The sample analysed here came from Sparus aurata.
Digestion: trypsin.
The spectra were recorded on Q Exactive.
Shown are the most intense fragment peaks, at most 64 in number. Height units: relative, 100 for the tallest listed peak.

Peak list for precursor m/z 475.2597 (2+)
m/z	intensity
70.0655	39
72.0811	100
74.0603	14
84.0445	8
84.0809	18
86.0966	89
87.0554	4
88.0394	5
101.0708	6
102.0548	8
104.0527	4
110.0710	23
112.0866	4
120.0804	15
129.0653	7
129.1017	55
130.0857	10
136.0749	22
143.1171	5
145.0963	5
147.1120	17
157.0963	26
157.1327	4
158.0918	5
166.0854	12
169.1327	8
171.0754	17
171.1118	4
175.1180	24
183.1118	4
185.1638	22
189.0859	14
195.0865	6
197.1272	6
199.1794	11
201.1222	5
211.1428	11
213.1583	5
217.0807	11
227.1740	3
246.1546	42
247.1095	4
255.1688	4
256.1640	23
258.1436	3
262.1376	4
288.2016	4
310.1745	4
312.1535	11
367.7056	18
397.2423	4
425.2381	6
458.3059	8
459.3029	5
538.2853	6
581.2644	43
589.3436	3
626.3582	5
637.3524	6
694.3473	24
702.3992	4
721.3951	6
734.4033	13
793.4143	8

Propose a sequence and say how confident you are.
GVVIGYDAR (prob. 0.99)

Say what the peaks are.
immonium V at 72.0811, immonium L/I at 86.0966, immonium D at 88.0394, immonium R-NH3 at 112.0866, a2 at 129.1017, immonium Y at 136.0749, int. IG-CO at 143.1171, b2 at 157.0963, y1-NH3 at 158.0918, int. IG at 171.1118, y1 at 175.1180, int. VI-CO at 185.1638, int. VI at 213.1583, y2 at 246.1546, b3 at 256.1640, y5 at 581.2644, y6 at 694.3473, y7 at 793.4143

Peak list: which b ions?
b2 and b3.

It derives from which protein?
Phosphoglucomutase 2 (PGM2, A0A671TY70), residues 115 to 123.